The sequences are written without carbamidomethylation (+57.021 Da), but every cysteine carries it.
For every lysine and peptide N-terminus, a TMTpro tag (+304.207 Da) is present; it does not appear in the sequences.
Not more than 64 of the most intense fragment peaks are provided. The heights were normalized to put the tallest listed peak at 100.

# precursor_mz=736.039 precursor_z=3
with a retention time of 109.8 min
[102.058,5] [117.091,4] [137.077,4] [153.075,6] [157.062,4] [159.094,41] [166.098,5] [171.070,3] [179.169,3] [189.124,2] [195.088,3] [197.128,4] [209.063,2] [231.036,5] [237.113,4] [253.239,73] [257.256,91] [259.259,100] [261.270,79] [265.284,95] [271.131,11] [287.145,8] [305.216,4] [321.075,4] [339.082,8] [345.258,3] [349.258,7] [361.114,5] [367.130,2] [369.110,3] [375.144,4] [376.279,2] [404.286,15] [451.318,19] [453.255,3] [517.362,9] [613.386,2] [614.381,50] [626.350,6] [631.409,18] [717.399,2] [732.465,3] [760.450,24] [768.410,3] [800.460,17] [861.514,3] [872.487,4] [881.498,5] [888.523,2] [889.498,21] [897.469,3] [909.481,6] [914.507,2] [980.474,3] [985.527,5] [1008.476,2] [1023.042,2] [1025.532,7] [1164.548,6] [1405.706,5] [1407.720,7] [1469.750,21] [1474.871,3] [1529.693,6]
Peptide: VLNEECDQNWYK
Posterior probability: 99%
Other candidates: none close
Formula: C85[13C]14H150N20[15N]4O30S; Monoisotopic mass: 2205.1021 Da; Explained intensity: 27%; Backbone bonds with an ion: 10 of 11; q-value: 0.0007; Protein match: Growth factor receptor-bound protein 2 isoform X1 (Grb2, A0A9J7GBD5); Protein positions: 54-65; Precursor neutral mass: 2205.095 Da; Order taken from the database: C6-D7
Matched peaks:
159.094,immonium W
305.216,tag ion
404.286,b1
451.318,y1
517.362,b2
614.381,y2
631.409,b3
760.450,b4
800.460,y3
889.498,b5
897.469,y4-NH3
914.507,y4
1025.532,y5-NH3
1164.548,b7

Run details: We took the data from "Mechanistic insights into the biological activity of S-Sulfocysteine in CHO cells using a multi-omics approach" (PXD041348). Biological source: Cricetulus griseus. Sample details: run type: fraction series; strain: CHO-K1 GS; material: cells; extract: tryptic peptides, high pH reversed-phase fraction; fraction: fraction 2. Digestion: trypsin. Spectrometer: timsTOF Pro.